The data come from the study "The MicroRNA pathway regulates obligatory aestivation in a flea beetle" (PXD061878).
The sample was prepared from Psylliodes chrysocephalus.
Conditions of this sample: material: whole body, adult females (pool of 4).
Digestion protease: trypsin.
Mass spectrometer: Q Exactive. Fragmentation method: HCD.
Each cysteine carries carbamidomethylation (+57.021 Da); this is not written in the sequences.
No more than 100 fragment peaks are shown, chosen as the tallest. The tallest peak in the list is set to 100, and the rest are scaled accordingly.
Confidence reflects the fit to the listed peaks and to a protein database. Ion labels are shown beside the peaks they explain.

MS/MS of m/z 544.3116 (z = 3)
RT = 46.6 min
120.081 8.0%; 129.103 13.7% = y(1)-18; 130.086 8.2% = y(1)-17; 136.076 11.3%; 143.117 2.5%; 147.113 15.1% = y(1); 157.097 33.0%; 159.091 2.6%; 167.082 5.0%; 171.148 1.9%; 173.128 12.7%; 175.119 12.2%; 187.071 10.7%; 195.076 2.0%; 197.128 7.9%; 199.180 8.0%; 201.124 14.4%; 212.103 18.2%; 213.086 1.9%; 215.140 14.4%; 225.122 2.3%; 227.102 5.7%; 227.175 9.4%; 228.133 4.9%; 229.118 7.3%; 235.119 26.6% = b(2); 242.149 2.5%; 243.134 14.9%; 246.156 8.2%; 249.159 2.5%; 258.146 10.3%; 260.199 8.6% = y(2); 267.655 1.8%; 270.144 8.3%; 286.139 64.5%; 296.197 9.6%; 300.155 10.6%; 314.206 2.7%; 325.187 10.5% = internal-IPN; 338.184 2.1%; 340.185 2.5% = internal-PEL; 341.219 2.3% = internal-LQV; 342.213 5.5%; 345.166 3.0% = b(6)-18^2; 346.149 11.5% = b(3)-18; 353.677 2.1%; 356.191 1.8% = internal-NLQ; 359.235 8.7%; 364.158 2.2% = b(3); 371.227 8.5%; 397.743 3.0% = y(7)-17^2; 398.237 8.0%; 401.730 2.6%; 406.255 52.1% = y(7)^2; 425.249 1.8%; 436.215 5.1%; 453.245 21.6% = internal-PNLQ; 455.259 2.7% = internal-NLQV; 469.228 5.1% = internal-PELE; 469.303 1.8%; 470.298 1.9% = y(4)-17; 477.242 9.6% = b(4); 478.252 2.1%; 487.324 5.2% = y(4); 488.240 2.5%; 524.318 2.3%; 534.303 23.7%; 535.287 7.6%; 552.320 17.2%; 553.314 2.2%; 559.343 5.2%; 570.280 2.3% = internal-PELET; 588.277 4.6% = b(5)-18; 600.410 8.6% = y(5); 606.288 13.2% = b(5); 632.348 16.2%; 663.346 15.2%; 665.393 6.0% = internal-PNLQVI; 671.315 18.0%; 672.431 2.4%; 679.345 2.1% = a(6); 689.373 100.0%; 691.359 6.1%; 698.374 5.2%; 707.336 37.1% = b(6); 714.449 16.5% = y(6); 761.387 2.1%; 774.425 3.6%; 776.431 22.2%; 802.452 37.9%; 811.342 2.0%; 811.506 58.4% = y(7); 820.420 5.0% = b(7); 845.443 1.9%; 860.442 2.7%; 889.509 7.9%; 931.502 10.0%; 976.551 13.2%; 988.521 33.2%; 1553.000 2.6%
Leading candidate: HPELETIPNLQVIK (confidence 99%)
Elemental formula: C74H123N19O22 | Protein match: Plectin/eS10 N-terminal domain-containing protein (PSYICH_LOCUS13341, A0A9P0GLL9) | Taxon: Psylliodes chrysocephalus | Neutral mass: 1629.913 Da | Order not shown by the fragments: H1-P2, Q11-V12
Further peaks fit a co-eluting peptide: VGEIGSWLAR (2+, m/z 544.30): b(2) (157.097), y(1) (175.119), y(2) (246.156), b(3) (286.139), y(5) (632.348), y(6) (689.373), y(7) (802.452), y(8) (931.502), y(9) (988.521)